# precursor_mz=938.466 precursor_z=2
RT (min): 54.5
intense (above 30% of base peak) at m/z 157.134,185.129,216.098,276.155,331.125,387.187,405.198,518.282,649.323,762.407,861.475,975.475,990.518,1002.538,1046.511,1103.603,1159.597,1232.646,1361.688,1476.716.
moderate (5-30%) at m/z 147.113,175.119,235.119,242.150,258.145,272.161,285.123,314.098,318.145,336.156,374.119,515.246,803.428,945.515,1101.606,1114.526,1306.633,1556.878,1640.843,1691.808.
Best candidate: LASQDEELEVLMLEEK (firm)
Mods: none | Formula: C80H134N18O31S | Monoisotopic mass: 1874.9183 Da | Backbone bonds with an ion: 14 of 15 | Source protein: Circadian clock protein KaiC2 (kaiC2, P73860) | Protein's organism: Synechocystis sp. | Precursor neutral mass: 1874.917 Da
Explained peaks:
y_1	147.113
y_2	276.155
y_3	405.198
y_4	518.282
y_5	649.323
y_6	762.407
y_7	861.475
y_8	990.518
y_9	1103.603
y_10	1232.646
y_11	1361.688
y_12	1476.716
y_14	1691.808
b_2	185.129
b_3	272.161
b_5	515.246
b_10	1114.526
y_2-H2O	258.145
y_3-H2O	387.187
a_2	157.134
SQ internal	216.098
SQD internal	331.125
DEE internal	374.119

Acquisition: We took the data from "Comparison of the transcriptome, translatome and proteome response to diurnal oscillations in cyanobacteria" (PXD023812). organism=Synechocystis sp. PCC 6803 substr. GT-I. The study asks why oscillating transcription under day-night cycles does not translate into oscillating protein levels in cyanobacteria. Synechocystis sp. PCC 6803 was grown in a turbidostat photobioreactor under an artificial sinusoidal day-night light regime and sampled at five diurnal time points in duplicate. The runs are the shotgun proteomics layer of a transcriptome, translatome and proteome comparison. Proteins were subjected to digestion with trypsin. Which instrument and fragmentation? Q Exactive HF and HCD.